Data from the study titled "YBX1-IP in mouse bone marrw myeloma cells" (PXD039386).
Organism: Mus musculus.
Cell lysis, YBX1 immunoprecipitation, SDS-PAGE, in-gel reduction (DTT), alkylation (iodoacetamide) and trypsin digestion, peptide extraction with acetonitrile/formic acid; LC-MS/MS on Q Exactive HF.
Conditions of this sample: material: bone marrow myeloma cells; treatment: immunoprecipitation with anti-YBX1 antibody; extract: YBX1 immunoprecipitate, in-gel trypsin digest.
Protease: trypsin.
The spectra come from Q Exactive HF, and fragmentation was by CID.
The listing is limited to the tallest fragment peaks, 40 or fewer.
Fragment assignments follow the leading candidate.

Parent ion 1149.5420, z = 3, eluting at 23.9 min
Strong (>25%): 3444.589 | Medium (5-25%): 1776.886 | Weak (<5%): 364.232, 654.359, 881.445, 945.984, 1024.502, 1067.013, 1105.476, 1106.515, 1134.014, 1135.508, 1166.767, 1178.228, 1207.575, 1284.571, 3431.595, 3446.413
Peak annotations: y6 at 654.359, y21²⁺ at 945.984, y10 at 1024.502, y23²⁺ at 1067.013, b22²⁺ at 1105.476, b23²⁺ at 1134.014, y20 at 1776.886
Top candidate: SQLVHGC[+57.0215]SQDSDELNPGGLGSAGGVGSPEPPTSPR
Certainty: low, 60%